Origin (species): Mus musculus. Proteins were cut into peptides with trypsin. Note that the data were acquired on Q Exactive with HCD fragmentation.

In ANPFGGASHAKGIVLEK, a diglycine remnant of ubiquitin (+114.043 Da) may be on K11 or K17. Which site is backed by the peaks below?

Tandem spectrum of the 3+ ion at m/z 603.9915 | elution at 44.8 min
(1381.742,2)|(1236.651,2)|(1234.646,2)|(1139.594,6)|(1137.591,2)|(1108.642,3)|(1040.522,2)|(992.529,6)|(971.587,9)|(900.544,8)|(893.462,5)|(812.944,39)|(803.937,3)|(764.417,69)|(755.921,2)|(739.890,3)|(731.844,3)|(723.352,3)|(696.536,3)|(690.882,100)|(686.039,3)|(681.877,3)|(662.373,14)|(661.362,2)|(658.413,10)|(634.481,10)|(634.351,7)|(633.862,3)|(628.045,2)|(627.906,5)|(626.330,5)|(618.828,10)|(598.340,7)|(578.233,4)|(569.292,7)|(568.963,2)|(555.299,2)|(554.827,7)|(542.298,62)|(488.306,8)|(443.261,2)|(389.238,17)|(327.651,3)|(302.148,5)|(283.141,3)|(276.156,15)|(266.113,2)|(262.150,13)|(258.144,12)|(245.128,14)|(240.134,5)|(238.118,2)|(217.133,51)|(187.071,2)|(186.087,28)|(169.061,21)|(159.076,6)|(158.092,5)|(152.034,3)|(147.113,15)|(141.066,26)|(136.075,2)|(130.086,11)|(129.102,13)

Site: K11. Peptide: ANPFGGASHAK(gg)GIVLEK. The observation of y1+ at 147.113, y2+ at 276.156 and y3+ at 389.238 is consistent with K11 and inconsistent with K17.

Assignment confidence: 99%
Peaks accounted for: 147.113: y1+ +K; 276.156: y2+ +E; 389.238: y3+ +L; 488.306: y4+ +V; 658.413: y6+ +GI; 900.544: y7+ +K(gg); 971.587: y8+ +A; 1108.642: y9+ +H; 554.827: y9++; 598.340: y10++ +S; 633.862: y11++ +A; 662.373: y12++ +G; 690.882: y13++ +G; 764.417: y14++ +F; 812.944: y15++ +P; 542.298: y15+++; 186.087: b2+ +AN; 283.141: b3+ +P; 129.102: y1-H2O+; 130.086: y1-NH3+; 258.144: y2-H2O+; 681.877: y13-H2O++; 803.937: y15-H2O++; 169.061: b2-NH3+; 266.113: b3-NH3+; 158.092: a2+; 141.066: int(AS-H2O); 159.076: int(AS); 217.133: int(PF-CO); 245.128: int(PF); 302.148: int(PFG)